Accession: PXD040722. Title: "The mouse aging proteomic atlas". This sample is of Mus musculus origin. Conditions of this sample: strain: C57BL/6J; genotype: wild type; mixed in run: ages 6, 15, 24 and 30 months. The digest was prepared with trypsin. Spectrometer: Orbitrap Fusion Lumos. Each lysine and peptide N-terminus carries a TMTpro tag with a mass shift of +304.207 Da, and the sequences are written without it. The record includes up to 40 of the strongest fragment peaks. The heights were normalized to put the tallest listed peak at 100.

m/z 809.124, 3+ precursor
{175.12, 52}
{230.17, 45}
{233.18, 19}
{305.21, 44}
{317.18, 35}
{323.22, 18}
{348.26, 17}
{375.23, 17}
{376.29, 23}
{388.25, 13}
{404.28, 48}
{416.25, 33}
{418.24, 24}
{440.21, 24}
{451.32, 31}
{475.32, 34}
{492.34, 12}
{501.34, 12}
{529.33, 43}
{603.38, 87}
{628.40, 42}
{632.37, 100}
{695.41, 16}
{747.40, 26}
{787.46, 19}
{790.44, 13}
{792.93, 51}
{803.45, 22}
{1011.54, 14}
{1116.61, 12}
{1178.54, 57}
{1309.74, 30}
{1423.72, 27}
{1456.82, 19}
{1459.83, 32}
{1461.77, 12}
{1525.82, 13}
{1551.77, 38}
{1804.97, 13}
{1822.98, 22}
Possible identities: none found